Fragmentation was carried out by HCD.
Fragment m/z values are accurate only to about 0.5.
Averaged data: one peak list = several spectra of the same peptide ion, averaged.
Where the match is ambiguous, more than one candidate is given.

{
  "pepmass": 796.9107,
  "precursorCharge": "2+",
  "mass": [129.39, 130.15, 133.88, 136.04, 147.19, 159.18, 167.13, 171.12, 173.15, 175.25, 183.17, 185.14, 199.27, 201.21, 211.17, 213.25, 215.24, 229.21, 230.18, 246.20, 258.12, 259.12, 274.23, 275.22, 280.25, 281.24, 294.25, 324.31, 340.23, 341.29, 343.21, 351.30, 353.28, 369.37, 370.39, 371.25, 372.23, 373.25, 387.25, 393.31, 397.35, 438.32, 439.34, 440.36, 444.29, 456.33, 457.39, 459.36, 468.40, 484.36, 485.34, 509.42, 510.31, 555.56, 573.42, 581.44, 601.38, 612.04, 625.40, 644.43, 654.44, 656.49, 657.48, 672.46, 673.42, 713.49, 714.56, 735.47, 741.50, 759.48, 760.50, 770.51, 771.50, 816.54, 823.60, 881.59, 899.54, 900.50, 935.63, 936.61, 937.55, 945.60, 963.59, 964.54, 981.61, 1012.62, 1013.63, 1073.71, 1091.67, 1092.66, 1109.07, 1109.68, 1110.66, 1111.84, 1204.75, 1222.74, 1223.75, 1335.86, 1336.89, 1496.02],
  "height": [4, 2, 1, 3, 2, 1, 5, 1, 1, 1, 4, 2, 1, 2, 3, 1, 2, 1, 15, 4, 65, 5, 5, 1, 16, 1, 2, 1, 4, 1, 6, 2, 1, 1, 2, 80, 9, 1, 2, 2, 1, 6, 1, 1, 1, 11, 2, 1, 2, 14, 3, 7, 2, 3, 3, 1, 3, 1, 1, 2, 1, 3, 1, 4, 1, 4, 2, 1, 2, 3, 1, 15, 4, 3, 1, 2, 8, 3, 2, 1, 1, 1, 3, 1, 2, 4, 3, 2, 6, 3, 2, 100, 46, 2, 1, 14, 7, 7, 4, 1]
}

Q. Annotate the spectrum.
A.
m/z 147.19: y1
m/z 351.30: y3
m/z 438.32: y4
m/z 509.42: y5
m/z 656.49: y6
m/z 713.49: y7
m/z 770.51: y8
m/z 899.54: y9
m/z 1012.62: y10
m/z 1109.68: y11
m/z 555.56: y11++
m/z 1222.74: y12
m/z 1335.86: y13
m/z 258.12: b2
m/z 371.25: b3
m/z 484.36: b4
m/z 1091.67: y11-H2O
m/z 230.18: a2
m/z 343.21: a3
m/z 456.33: a4
m/z 372.23: b3 iso1
m/z 439.34: y4 iso1
m/z 485.34: b4 iso1
m/z 510.31: y5 iso1
m/z 657.48: y6 iso1
m/z 714.56: y7 iso1
m/z 771.50: y8 iso1
m/z 900.50: y9 iso1
m/z 1013.63: y10 iso1
m/z 1110.66: y11 iso1
m/z 1223.75: y12 iso1
m/z 1336.89: y13 iso1

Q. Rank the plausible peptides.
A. PC[Carbamidomethyl]IIPLEGGFASGFK, probability 99%

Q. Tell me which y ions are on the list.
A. y1, y3, y4, y5, y6, y7, y8, y9, y10, y11, y12 and y13.

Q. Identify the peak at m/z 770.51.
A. m/z: 770.51 | Ion: y8 | Description: the last 8 residues (GGFASGFK), charge 1+